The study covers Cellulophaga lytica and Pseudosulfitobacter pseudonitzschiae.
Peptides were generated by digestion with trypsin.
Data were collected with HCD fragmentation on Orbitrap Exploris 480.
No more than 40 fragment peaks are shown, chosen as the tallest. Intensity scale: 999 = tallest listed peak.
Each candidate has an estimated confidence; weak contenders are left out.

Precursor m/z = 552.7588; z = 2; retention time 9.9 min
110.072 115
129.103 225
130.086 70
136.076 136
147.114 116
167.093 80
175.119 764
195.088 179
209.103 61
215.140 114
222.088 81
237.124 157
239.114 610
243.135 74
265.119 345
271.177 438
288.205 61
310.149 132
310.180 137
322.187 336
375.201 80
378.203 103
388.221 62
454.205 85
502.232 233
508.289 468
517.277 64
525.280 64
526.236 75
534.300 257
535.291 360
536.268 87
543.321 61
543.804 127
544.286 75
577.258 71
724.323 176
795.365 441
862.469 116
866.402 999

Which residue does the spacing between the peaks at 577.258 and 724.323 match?
Between the peaks lies a gap of 147.065, matching phenylalanine (F), for which the residue mass is 147.068.

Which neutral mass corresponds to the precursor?
It comes to 1103.503 Da, via (m/z − 1.00728) × 2.

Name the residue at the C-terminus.
Residue: arginine (R).

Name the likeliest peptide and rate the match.
THAAFSDAER
ID confidence: 99%
Other possibilities: n/a

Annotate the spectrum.
175.119 [y1], 375.201 [y3], 577.258 [y5], 724.323 [y6], 795.365 [y7], 866.402 [y8], 502.232 [y9 2+], 239.114 [b2], 310.149 [b3], 209.103 [int. HA], 110.072 [imm H]

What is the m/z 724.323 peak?
m/z 724.323, ion y6, the last 6 residues (FSDAER), charge 1+.